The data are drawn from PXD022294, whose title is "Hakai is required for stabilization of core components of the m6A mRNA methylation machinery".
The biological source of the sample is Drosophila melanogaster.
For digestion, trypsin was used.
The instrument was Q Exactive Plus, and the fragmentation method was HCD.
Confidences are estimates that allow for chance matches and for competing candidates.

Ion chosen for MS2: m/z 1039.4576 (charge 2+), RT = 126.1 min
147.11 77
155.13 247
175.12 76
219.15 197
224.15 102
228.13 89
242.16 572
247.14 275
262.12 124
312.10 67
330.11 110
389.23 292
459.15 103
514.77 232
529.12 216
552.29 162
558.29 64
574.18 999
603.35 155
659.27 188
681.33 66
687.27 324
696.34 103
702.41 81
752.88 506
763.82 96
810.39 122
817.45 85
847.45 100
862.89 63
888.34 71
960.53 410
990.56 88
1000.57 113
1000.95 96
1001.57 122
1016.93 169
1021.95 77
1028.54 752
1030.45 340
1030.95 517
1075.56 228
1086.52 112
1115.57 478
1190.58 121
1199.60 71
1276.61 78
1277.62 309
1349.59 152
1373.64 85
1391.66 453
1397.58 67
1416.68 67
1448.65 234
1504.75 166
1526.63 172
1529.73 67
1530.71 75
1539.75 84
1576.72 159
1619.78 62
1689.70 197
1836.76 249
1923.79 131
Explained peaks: y1 +K[Label:13C(6)15N(2)] 155.13, y2 +S 242.16, y3 +F 389.23, y4 +Y 552.29, y5 +E 681.33, y6 +R[Label:13C(6)15N(4)] 847.45, y7 +L 960.53, y8 +D 1075.56, y9 +D 1190.58, y10 +S 1277.62, y11 +N 1391.66, y11^2+ 696.34, y12 +I 1504.75, y12^2+ 752.88, y13 +D 1619.78, y13^2+ 810.39, b2 +C[Nethylmaleimide]T 330.11, b3 +E 459.15, b4 +D 574.18, b5 +I 687.27, b7 +NS 888.34, b11 1397.58, b12 +E 1526.63, b12^2+ 763.82, b13 +Y 1689.70, b14 +F 1836.76, b15 +S 1923.79, y2-H2O 224.15, y11-H2O 1373.64, b2-H2O 312.10, a5 659.27, prec-H2O^2+ 1030.45, prec-NH3^2+ 1030.95, internal-IN 228.13
Assignment: C[Nethylmaleimide]TEDINSDDLR[Label:13C(6)15N(4)]EYFSK[Label:13C(6)15N(2)] (prob. 90%)
Mods: N-ethylmaleimide on C1, a heavy SILAC label on R11 and a heavy SILAC label on K16; Monoisotopic mass: 2076.9065 Da; Precursor error: -2.8 ppm; Bonds covered: 14 of 15; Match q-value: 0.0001; Stretches of unproven order: C1-T2